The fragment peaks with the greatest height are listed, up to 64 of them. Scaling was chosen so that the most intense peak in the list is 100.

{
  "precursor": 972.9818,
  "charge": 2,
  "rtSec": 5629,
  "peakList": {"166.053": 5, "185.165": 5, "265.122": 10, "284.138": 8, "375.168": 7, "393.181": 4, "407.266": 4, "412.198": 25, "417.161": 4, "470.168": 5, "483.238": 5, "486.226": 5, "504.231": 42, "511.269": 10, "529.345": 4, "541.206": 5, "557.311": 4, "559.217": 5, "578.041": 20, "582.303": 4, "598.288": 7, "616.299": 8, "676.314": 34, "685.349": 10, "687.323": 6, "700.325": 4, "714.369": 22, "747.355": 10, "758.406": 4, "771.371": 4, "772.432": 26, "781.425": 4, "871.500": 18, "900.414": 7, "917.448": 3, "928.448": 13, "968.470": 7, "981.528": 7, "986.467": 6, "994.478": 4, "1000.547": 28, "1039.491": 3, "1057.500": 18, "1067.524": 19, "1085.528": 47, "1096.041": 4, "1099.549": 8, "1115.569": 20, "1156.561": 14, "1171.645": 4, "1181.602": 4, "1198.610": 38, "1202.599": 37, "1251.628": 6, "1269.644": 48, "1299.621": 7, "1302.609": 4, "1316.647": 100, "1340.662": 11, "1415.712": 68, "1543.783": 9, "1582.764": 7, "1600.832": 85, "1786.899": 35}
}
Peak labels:
b12	1269.644
b10	1085.528
b11	1198.610
y5	676.314
internal PWQ	412.198
b10-18	1067.524
y6	747.355
y2	265.122
internal PWQV	511.269
b8	900.414
y3-18	375.168
b12-18	1251.628
y1	166.053
a2	185.165
internal APWQ	483.238
b7	771.371
y3	393.181
b6	700.325
y8	917.448
Ranking:
1. IVEGWDAEKGIAPWQVM[Oxidation] (98%)
Elemental formula: C89H133N21O26S | Monoisotopic mass: 1943.9451 Da | Precursor error: +2.0 ppm | Intensity explained: 29% | Bonds covered: 10 of 16 | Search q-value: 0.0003 | Protein: Prothrombin (F2, P19221) | Location: 361-377 | Neutral mass: 1943.949 Da | Cleavage: one end was not made by the enzyme | Residues whose order the peaks leave open: I1-D6, P13-W14

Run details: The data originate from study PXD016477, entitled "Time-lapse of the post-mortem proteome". Sample species: Mus musculus. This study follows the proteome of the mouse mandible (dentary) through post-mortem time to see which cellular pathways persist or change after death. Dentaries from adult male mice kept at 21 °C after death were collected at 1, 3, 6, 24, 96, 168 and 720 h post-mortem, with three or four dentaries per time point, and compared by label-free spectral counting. The enzyme used for digestion was trypsin. Acquisition was done on Q Exactive.